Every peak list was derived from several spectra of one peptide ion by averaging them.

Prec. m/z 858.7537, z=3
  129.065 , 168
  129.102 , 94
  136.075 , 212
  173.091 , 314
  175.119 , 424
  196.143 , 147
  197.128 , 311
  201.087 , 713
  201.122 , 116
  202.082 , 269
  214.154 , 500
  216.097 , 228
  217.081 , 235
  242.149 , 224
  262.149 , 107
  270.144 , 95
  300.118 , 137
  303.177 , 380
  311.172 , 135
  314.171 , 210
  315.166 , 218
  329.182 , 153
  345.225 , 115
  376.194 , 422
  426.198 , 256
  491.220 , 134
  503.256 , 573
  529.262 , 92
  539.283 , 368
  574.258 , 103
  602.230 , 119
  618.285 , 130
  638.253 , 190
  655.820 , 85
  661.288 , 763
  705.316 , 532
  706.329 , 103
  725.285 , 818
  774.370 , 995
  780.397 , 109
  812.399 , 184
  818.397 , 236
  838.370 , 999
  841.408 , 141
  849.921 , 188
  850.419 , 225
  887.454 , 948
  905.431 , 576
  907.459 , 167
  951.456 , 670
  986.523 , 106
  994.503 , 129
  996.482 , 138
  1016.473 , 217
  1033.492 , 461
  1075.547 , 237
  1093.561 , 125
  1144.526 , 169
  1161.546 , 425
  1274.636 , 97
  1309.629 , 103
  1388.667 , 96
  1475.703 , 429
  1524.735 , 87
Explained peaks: {"175.119": "y1", "262.149": "y2", "376.194": "y3", "491.220": "y4", "638.253": "y5", "725.285": "y6", "838.370": "y7", "951.456": "y8", "201.087": "b2", "314.171": "b3", "529.262": "b5", "907.459": "b8", "994.503": "b9", "1093.561": "b10", "1309.629": "b12", "1524.735": "b14", "812.399": "b15^2", "574.258": "y5-64", "661.288": "y6-64", "774.370": "y7-64", "887.454": "y8-64", "986.523": "y9-64", "1033.492": "y9-17", "1075.547": "b10-18", "173.091": "a2", "311.172": "int ISQ-18", "315.166": "int QSV", "329.182": "int ISQ"}
Call: AEISQIHQSVTDTNVILSM(+15.99)DNSR
Chance of being right: 99%
Modifications: oxidation on M19
Molecular formula: C105H176N32O41S
Calculated mass: 2573.2391 Da
Protein match: Keratin, type II cytoskeletal 2 epidermal (KRT2, P35908)
Organism: Homo sapiens

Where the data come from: The material is from Homo sapiens. Frag. method: HCD.